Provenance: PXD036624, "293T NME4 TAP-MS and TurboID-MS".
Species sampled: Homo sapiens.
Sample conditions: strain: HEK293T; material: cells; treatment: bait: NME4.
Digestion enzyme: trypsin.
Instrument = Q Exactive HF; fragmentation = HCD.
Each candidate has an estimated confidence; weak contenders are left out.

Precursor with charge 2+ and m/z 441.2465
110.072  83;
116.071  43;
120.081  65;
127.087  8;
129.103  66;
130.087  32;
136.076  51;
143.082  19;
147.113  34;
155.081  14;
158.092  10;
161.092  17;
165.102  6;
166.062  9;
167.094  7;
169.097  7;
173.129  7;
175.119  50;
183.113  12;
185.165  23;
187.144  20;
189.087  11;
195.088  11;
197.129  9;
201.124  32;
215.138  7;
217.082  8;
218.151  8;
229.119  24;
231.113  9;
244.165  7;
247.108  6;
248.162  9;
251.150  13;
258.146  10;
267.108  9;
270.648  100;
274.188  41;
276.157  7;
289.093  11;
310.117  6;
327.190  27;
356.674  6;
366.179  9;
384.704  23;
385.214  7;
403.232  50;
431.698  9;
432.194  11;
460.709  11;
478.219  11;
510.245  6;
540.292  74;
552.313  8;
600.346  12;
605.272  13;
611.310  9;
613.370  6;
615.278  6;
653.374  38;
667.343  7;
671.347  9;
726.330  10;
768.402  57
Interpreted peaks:
- 175.119: y1+
- 653.374: y5+
- 327.190: y5++
- 229.119: b2+
- 366.179: b3+
- 158.092: y1-NH3+
- 201.124: a2+
- 110.072: imm. H
Best candidate: EVHDIIR
Conf.: very low
Other contenders: LPSYFVR (very low)
Measured neutral mass: 880.478 Da